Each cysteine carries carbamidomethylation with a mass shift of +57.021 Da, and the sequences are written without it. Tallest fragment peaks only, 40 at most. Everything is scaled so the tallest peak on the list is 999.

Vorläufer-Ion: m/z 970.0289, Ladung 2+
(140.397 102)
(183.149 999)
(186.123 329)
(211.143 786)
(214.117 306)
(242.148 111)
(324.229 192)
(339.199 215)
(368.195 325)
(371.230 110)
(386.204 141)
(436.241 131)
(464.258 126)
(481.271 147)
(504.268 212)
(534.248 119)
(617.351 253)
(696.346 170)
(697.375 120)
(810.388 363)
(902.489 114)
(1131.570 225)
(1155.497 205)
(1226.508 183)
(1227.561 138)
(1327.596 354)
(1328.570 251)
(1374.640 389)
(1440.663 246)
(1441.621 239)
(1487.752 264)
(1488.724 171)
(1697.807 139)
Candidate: GAIPIINENDSVVIDELK
Confidence in the match: 0.85
Next best: n/a
PTMs: none
Elemental formula: C85H143N21O30
Calculated monoisotopic mass: 1938.0310 Da
Precursor error: +6.3 ppm
Share of listed intensity explained: 22%
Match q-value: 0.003
Precursor neutral mass: 1938.043 Da
Fragment ions: 242.148 = b3 | 339.199 = b4 | 371.230 = y3-H2O | 504.268 = y4 | 617.351 = y5 | 1131.570 = y10 | 1374.640 = y12 | 1487.752 = y13

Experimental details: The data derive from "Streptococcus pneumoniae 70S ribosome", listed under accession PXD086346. The analysed material came from Streptococcus pneumoniae TIGR4. Experimental condition: strain: TIGR4; material: purified 70S ribosome; extract: in-gel trypsin digest, three gel slices. Proteins were digested with trypsin. The measurements were made on Q Exactive HF.